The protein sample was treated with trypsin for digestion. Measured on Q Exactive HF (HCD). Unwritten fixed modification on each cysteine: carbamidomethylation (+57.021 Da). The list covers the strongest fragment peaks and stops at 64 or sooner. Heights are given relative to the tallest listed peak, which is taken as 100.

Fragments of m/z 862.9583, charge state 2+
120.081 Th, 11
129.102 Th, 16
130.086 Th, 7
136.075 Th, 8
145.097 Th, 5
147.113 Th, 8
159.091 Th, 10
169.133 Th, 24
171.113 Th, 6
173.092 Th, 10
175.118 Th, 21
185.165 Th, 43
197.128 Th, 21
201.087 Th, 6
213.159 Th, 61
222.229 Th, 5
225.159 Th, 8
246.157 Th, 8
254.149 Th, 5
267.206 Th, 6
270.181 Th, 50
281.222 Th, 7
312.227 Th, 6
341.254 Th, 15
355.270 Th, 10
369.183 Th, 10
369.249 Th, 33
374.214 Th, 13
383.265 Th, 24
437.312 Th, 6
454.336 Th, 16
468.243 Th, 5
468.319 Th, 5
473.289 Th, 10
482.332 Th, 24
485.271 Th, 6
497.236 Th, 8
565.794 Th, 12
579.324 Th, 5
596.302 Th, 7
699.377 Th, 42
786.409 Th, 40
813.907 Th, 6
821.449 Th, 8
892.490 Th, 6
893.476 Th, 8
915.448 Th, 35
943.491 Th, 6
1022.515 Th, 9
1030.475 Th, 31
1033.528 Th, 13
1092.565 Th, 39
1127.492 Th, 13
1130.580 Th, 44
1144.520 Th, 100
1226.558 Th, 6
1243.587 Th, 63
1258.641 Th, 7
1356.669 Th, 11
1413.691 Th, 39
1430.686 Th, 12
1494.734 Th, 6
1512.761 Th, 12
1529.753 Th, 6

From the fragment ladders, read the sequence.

For the precursor at m/z 862.9583 in charge state 2+, the neutral mass is 1723.902 Da.

The y-ion series, read from the C-terminus, with a start of 19.018 (water plus a proton):
y1 175.118: +156.100 = R
y2 246.157: +71.039 = A
y3 374.214: +128.057 = Q
y ion 699.377: +325.163 = a gap that this step does not resolve
y ion 786.409: +87.032 = S
y ion 915.448: +129.039 = E
y ion 1030.475: +115.027 = D
y ion 1144.520: +114.045 = N
y ion 1243.587: +99.067 = V
y ion 1356.669: +113.082 = L/I
y ion 1413.691: +57.022 = G
y ion 1512.761: +99.070 = V
The whole peptide (MH+) lies 212.15 above the last y ion, matching tentatively L/I + V, order unknown

b ions read from the N-terminal end; the starting point is a proton (1.007):
b2 213.159: +212.152 = tentatively L/I + V, order unknown
b3 312.227: +99.068 = V
b4 369.249: +57.022 = G
b5 482.332: +113.083 = L/I

Together the steps give <gap 212.152>VGLVNDES<gap 325.163>QAR, with each open stretch written as its mass. I and L are not distinguished.

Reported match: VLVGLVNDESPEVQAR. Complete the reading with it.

VL weighs 212.152, for the gap of 212.152.
PEV weighs 325.164, for the gap of 325.163.
Total: 1723.910 Da calculated, 1723.902 Da from the precursor.

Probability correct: 99%
Fragment annotation:
  171.113 int. GL
  175.118 y1+
  185.165 a2+
  213.159 b2+
  246.157 y2+
  270.181 int. LVG
  312.227 b3+
  341.254 a4+
  369.249 b4+
  374.214 y3+
  383.265 int. LVGL
  454.336 a5+
  482.332 b5+
  699.377 y6+
  786.409 y7+
  915.448 y8+
  1030.475 y9+
  1127.492 y10-NH3+
  1144.520 y10+
  1226.558 y11-NH3+
  1243.587 y11+
  1356.669 y12+
  1413.691 y13+
  1512.761 y14+